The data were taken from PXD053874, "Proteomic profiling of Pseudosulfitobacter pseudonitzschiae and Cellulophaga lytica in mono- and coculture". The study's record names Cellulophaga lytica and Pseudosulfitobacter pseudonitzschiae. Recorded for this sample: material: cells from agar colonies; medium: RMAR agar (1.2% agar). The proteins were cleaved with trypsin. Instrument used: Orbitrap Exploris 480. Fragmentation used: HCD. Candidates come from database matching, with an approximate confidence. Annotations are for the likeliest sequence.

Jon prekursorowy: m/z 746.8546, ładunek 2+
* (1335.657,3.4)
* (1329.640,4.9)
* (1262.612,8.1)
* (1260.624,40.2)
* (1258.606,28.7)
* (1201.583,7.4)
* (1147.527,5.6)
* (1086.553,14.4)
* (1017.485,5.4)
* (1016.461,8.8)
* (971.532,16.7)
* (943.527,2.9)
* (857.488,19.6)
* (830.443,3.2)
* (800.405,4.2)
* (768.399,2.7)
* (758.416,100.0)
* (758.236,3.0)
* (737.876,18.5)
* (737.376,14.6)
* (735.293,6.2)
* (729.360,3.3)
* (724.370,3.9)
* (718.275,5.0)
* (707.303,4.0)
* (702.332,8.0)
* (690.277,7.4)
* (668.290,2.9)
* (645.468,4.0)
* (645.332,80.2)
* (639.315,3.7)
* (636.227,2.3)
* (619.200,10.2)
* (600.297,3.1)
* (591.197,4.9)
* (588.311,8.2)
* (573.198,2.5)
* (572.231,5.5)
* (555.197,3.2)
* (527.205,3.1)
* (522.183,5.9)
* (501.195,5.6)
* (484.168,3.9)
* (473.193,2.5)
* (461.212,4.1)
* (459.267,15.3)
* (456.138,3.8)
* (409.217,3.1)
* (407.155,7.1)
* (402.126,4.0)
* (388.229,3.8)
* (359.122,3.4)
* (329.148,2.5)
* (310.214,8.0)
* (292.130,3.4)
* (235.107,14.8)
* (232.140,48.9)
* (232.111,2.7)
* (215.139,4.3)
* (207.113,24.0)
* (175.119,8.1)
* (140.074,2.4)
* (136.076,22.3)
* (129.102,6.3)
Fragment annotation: 175.119 -> y1+ +R; 388.229 -> y3+ +NV; 459.267 -> y4+ +A; 588.311 -> y5+ +E; 645.332 -> y6+ +G; 758.416 -> y7+ +L; 857.488 -> y8+ +V; 971.532 -> y9+ +N; 1086.553 -> y10+ +D; 1201.583 -> y11+ +D; 1258.606 -> y12+ +G; 1329.640 -> y13+ +A; 235.107 -> b2+ +YA; 292.130 -> b3+ +G; 407.155 -> b4+ +D; 522.183 -> b5+ +D; 636.227 -> b6+ +N; 735.293 -> b7+ +V; 619.200 -> b6-NH3+; 718.275 -> b7-NH3+; 207.113 -> a2+; 707.303 -> a7+; 329.148 -> int. DNV; 359.122 -> int. AGDD; 402.126 -> int. GDDN; 136.076 -> Y immonium
Call: YAGDDNVLGEANVR
Conf.: very high
Close rivals: none found
PTMs: none; Error: -0.5 ppm; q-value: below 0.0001; Protein: Cytochrome c oxidase subunit 2 (Celly_1862, F0RCI8); Residues: 180-193; Residues the ladder does not order: N12-V13